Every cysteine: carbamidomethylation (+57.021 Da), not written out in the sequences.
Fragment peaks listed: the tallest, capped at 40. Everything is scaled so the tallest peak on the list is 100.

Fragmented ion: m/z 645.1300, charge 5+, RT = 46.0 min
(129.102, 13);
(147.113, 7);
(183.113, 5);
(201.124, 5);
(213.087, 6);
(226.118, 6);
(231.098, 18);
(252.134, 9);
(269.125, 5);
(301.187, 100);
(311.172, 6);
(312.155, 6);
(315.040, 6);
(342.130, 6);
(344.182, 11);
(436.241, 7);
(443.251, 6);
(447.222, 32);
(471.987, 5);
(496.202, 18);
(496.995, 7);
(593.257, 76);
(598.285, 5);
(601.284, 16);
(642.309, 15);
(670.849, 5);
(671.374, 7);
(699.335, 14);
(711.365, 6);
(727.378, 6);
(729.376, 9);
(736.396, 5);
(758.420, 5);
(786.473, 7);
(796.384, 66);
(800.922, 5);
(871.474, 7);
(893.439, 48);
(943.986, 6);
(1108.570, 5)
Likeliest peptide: DKDEIKPQGFISLQ[+0.9840]GTQVTELPPGPEDPGK
ID confidence: 55%
Competing matches: DKDEIKPQGFISLQGTQ[+0.9840]VTELPPGPEDPGK [25%]; DKDEIKPQ[+0.9840]GFISLQGTQVTELPPGPEDPGK [10%]
Protein: Rho GTPase-activating protein 22 (ARHGAP22, Q7Z5H3) | Observed mass: 3220.614 Da
Peaks accounted for (top candidate):
  147.113 y1
  301.187 y3
  642.309 y6
  699.335 y7
  796.384 y8
  893.439 y9
  447.222 y9++
  601.284 b5
  729.376 b6
  736.396 b13++
  800.922 b14++
  943.986 b17++
  1108.570 b20++
  129.102 y1-H2O
  226.118 b2-H2O
  342.130 b3-NH3
  711.365 b6-H2O
  670.849 b12-H2O++
  183.113 IS-H2O internal
  201.124 IS internal
  213.087 DP internal
  231.098 TE internal
  252.134 PPG internal
  344.182 TEL internal
  443.251 ISLQ[+0.9840] internal
  496.202 PGPED internal
  593.257 PPGPED internal

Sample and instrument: Species of origin: Homo sapiens. Protease: trypsin. Note that fragmentation was by HCD.